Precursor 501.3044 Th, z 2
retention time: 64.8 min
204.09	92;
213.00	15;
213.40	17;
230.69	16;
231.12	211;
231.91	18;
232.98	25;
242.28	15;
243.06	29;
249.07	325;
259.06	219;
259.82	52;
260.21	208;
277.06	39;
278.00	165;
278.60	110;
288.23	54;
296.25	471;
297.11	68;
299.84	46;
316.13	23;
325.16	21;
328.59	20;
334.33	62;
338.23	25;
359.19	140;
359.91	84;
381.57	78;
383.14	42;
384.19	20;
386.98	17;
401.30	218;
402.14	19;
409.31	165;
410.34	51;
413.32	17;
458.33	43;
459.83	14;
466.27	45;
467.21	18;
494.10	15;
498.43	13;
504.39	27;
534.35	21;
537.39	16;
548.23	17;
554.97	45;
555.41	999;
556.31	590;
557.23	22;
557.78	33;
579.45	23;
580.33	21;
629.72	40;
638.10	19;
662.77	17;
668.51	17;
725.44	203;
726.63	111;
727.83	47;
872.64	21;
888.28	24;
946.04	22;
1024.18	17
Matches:
* EFGIPVVIK 0.99
Elemental formula: C49H80N10O12 | Explained intensity: 41% | Bond coverage: 5 of 8 | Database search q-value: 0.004 | Observed mass: 1000.594 Da | Termini: one end was not made by the enzyme | Order taken from the database: G3-I4, V7-K9
Assigned peaks:
  359.19 y3 +VIK
  458.33 y4 +V
  555.41 y5 +P
  278.00 y5++
  725.44 y7 +GI
  872.64 y8 +F
  277.06 b2 +EF
  243.06 y2-NH3
  259.06 b2-H2O
  316.13 b3-H2O
  249.07 a2
  726.63 y7 isotope

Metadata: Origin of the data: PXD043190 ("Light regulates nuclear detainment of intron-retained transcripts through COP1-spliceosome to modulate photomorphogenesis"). The sample under study is from Arabidopsis thaliana. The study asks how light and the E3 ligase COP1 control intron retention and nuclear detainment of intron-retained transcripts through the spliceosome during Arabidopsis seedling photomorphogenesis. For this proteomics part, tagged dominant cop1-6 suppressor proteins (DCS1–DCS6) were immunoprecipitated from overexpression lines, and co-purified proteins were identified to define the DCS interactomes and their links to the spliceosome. Sample conditions: genotype: DCS6 overexpression (YFP tag); treatment: immunoprecipitation bait DCS6 (YFP tag). Protein digestion was performed with trypsin. These are HCD spectra acquired on Orbitrap Fusion. Fragment masses are of low resolution, good to about 0.5 m/z.